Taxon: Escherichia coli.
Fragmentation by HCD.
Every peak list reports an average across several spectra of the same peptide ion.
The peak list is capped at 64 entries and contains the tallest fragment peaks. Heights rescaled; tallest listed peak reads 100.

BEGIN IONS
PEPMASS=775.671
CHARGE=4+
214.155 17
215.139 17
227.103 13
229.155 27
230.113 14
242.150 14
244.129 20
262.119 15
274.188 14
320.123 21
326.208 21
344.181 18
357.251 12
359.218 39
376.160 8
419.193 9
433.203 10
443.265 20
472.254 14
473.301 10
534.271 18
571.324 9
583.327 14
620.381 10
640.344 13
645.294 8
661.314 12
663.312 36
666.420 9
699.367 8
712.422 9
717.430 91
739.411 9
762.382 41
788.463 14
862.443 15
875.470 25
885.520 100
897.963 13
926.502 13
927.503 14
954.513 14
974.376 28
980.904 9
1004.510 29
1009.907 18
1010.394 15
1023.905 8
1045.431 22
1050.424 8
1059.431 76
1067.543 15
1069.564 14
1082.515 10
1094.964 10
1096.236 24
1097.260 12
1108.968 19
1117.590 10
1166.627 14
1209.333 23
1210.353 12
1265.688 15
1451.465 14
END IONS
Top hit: QIPTILPALLEEELNQDIDELHFAPLK (60%); else another sequence or form (40%)
Identified fragments:
mz,ion
357.25,y3
712.42,y6
1069.56,y9
242.15,b2
666.42,b6
583.33,y10-17(2+)
640.34,y11-18(2+)
1265.69,y22-17(2+)
214.16,a2